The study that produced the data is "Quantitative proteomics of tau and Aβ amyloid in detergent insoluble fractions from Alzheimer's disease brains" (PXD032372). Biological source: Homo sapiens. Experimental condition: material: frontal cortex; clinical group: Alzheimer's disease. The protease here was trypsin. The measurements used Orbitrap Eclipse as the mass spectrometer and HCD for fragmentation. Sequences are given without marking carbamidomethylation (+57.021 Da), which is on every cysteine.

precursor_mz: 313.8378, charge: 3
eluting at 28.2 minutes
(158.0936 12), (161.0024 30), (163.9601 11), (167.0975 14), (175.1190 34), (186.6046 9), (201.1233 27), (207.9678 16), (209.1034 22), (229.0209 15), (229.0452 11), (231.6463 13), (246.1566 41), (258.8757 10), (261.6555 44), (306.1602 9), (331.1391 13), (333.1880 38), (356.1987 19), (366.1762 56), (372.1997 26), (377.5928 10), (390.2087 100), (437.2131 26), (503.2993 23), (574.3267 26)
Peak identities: y1-NH3+ (158.0936), y3++ (167.0975), y1+ (175.1190), y2+ (246.1566), y3+ (333.1880), b5+ (366.1762), b6+ (437.2131), y5+ (503.2993), y6+ (574.3267)
Likeliest peptide: GGPGPAVASAR
Conf.: 0.99
Chemical formula: C39H66N14O13
Calculated monoisotopic mass: 938.4934 Da
Taxon: Homo sapiens
Observed mass: 938.492 Da
Order taken from the database: G1-P5, V7-A8